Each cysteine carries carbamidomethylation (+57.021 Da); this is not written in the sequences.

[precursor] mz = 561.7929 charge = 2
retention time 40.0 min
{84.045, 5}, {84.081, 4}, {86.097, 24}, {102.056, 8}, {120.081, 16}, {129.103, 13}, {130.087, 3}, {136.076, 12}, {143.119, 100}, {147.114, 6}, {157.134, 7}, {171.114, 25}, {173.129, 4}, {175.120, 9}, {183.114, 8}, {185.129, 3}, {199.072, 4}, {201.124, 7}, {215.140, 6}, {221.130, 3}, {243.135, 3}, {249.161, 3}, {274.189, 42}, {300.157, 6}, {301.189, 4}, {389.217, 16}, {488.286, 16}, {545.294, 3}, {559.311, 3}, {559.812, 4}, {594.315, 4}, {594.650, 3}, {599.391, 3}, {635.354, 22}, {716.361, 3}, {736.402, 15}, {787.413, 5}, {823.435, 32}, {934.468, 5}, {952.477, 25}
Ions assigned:
175.120 y1 +R
274.189 y2 +V
389.217 y3 +D
488.286 y4 +V
635.354 y5 +F
736.402 y6 +T
823.435 y7 +S
952.477 y8 +E
171.114 b2 +GI
300.157 b3 +E
934.468 y8-H2O
716.361 b7-H2O
143.119 a2
215.140 internal IE-CO
243.135 internal IE
84.045 imm E-H2O
86.097 imm L/I
102.056 imm E
120.081 imm F
Sequence: GIESTFVDVR
Estimated confidence: firm, 99%
Modifications: none; Monoisotopic mass: 1121.5717 Da; Mass error: -0.4 ppm; Intensity explained: 78%; Bond coverage: 8 of 9

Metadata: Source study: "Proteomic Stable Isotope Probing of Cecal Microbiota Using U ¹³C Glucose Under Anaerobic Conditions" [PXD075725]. Sample conditions: organism: mouse cecal microbiota; treatment: 100% U-13C glucose labelling; medium: deoxygenated M9 medium with 0.3 g/L sodium thioglycolate; setting: anaerobic incubation. Digestion enzyme: trypsin. Fragmentation by HCD; spectra measured on Orbitrap Fusion Lumos.